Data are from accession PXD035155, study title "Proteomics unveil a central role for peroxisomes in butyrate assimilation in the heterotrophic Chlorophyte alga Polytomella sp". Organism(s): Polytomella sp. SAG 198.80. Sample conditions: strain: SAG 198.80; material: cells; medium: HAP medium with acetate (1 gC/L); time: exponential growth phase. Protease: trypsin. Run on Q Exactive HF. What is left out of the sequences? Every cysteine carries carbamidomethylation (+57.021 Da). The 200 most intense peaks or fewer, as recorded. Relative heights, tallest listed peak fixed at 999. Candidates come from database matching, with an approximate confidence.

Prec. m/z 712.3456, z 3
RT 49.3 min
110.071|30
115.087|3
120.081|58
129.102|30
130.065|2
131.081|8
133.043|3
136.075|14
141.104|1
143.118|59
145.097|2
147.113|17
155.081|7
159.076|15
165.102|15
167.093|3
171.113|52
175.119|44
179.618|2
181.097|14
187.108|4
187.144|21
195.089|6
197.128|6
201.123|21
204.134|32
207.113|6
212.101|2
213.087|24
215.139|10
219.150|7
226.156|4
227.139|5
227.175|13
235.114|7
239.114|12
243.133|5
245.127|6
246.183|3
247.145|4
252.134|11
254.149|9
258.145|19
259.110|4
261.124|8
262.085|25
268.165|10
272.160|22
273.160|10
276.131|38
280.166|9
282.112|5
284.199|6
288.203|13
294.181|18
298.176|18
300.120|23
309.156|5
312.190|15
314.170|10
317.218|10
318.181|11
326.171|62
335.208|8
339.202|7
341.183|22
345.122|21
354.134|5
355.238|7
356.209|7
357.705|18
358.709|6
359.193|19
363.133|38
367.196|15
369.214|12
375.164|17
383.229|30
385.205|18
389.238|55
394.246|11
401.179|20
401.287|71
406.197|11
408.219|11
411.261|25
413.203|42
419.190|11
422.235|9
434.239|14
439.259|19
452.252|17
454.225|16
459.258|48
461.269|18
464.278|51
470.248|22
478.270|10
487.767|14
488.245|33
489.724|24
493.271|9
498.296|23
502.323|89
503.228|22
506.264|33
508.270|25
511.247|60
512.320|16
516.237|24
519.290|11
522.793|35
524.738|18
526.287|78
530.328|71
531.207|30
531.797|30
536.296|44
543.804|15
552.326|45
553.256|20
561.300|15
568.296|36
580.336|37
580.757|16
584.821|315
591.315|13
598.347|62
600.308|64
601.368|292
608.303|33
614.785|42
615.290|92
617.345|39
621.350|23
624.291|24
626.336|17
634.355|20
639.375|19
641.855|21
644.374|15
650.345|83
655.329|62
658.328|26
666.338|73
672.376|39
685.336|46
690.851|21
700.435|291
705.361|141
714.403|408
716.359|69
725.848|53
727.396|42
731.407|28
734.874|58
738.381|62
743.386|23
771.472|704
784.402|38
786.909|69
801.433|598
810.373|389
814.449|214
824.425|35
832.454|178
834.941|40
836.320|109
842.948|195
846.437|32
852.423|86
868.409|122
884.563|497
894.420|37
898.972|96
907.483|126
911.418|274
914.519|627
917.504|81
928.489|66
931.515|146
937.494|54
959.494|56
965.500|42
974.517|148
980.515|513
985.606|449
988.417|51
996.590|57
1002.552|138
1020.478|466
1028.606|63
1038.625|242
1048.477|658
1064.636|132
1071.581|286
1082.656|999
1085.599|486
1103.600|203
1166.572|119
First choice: M[+15.9949]NTWPYGTPPGPGIADFIGK (confidence 90%)
Molecular formula: C99H143N23O28S | Calculated monoisotopic mass: 2134.0194 Da | Precursor error: -2.1 ppm | Explained intensity: 9% | From protein: Dienelactone hydrolase domain-containing protein (PPAR00522_LOCUS7713, A0A7S0UT84) | Order taken from the database: M1-N2, W4-T8, P12-I14, A15-F17
Peak identities:
F immonium	120.081
y_1-H2O	129.102
Y immonium	136.075
y_1	147.113
y_2-NH3	187.108
y_2	204.134
b_2	262.085
y_3	317.218
b_3-H2O	345.122
b_3	363.133
y_9++	459.258
y_10++	487.767
b_4-H2O	531.207
y_11++	536.296
y_5-H2O	561.300
y_12++	584.821
y_13-H2O++	626.336
y_6	650.345
y_9	917.504
y_10	974.517
y_11	1071.581